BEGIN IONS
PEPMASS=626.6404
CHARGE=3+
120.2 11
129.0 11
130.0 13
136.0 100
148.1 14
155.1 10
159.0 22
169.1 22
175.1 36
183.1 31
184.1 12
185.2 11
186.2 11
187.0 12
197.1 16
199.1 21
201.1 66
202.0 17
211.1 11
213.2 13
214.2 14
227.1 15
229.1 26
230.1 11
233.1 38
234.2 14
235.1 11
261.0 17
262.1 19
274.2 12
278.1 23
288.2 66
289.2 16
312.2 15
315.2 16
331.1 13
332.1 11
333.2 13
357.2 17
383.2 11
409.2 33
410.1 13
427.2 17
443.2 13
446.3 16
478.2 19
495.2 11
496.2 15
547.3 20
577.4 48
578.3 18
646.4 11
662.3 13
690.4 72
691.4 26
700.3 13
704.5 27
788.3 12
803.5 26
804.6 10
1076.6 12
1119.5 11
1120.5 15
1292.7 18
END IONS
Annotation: 175.1: y1 +R | 312.2: y2 +H | 409.2: y3 +P | 788.3: y6 +LVS(ph) | 278.1: b2 +YN | 704.5: b6 | 478.2: y4-H3PO4 | 577.4: y5-H3PO4 | 690.4: y6-H3PO4 | 1076.6: y9-H3PO4 | 1292.7: y11-H3PO4 | 261.0: b2-NH3 | 357.2: b3-H2O | 803.5: b14-H3PO4(2+) or y7-H3PO4 | 136.0: imm Y | 159.0: imm W | 410.1: y3 isotope | 578.3: y5-H3PO4 isotope | 691.4: y6-H3PO4 isotope
Sequences that fit:
1) YNPLTDSWILVS(ph)PHR, 0.99
Matched intensity: 42%; Observed mass: 1876.899 Da; Order not fixed by the main ion series: Y1-N2, P3-D6, S7-I9, L10-S12

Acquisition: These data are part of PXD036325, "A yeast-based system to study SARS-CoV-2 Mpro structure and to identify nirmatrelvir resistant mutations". The study's record names Saccharomyces cerevisiae and Caenorhabditis elegans. Sample conditions: strain: BY4741 pdr5 deletion; material: whole-cell lysate; medium: SC-Ura with 2% galactose; time: 6 h galactose induction. Acquired on Orbitrap Fusion Lumos. Fragment masses are of low resolution, good to about 0.5 m/z.